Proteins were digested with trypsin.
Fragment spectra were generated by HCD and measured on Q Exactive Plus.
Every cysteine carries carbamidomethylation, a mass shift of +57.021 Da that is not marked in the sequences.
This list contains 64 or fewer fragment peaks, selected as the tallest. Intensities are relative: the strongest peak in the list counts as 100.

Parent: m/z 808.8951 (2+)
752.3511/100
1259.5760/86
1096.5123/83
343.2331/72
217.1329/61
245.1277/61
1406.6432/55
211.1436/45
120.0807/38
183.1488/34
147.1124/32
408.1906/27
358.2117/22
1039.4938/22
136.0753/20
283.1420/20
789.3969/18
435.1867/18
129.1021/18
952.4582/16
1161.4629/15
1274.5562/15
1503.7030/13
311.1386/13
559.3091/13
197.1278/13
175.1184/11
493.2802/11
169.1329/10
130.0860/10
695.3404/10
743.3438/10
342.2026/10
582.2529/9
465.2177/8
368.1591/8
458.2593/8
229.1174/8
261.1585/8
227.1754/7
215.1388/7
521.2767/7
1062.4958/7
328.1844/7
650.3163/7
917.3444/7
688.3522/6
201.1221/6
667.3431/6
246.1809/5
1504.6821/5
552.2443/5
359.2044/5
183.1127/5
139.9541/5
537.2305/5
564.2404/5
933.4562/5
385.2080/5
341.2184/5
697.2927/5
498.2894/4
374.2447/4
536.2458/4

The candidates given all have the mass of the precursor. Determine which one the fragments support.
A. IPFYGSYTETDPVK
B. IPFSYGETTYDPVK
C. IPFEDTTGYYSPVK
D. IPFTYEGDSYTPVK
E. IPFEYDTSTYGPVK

The answer is IPFYGSYTETDPVK, option A.

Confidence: 0.99
Explained peaks: 120.0807 [F immonium], 129.1021 [y1-18], 130.0860 [y1-17], 136.0753 [Y immonium], 147.1124 [y1], 169.1329 [int. PV-28], 183.1488 [a2], 197.1278 [int. PV], 211.1436 [b2], 217.1329 [int. PF-28], 245.1277 [int. PF], 246.1809 [y2], 283.1420 [int. FY-28], 311.1386 [int. FY], 343.2331 [y3], 358.2117 [b3], 368.1591 [int. FYG], 408.1906 [int. PFY], 458.2593 [y4], 493.2802 [a4], 521.2767 [b4], 552.2443 [int. PFYGS], 559.3091 [y5], 688.3522 [y6], 743.3438 [y13-18^2], 752.3511 [y13^2], 789.3969 [y7], 952.4582 [y8], 1039.4938 [y9], 1096.5123 [y10], 1259.5760 [y11], 1274.5562 [b11], 1406.6432 [y12], 1503.7030 [y13]